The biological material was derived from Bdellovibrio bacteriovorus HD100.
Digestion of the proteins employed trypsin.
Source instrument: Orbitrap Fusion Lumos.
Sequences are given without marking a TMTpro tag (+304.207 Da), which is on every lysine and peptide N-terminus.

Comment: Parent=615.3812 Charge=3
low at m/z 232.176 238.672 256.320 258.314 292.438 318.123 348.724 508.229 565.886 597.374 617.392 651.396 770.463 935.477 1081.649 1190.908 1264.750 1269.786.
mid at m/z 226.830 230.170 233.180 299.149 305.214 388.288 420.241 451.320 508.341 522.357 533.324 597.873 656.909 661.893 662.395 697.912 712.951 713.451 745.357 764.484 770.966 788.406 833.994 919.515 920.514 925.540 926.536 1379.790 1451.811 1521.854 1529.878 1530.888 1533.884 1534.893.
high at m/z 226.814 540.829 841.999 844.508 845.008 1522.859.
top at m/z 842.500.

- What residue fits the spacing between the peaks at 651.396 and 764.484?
  The step is 113.088; leucine or isoleucine (L/I) has residue mass 113.084 and matches it.

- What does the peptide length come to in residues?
  Number of residues: 8.

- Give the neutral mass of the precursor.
  Subtract 1.00728 from the m/z and multiply the result by 3: 1843.122 Da.

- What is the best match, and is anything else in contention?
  {"DLKDLEAK": "99%"}

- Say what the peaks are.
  [(540.829, "b(4)²⁺"), (451.320, "y(1)"), (420.241, "b(1)"), (522.357, "y(2)"), (305.214, "tag ion"), (713.451, "y(7)²⁺ iso1"), (764.484, "y(4)"), (662.395, "b(6)²⁺ iso1"), (661.893, "b(6)²⁺"), (712.951, "y(7)²⁺"), (597.873, "b(5)²⁺ iso1"), (533.324, "b(2)"), (651.396, "y(3)"), (597.374, "b(5)²⁺")]

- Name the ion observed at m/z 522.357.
  The ion observed at m/z 522.357 is y(2). It represents the last 2 residues (AK), charge 1+.